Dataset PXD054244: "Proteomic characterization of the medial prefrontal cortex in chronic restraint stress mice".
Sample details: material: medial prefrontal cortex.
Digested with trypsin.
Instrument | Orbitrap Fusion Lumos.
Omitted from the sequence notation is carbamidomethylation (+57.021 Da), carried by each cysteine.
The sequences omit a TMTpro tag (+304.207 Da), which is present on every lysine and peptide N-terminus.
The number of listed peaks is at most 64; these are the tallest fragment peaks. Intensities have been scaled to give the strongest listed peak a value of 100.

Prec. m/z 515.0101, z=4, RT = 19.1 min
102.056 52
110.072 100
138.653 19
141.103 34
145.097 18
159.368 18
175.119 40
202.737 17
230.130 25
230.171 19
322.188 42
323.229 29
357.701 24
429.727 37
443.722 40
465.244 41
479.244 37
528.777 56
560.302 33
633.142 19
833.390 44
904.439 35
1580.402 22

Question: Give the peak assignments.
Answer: y1 +R at 175.119; y2 +F at 322.188; y3 2+ +H at 230.130; y4 +T at 560.302; y7 +GSE at 833.390; y8 +A at 904.439; b6 2+ at 443.722; b7 2+ +A at 479.244; b8 2+ +V at 528.777; imm E at 102.056; imm H at 110.072

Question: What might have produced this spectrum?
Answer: NESGGHAVPAGSETHFR
Reliability: 0.99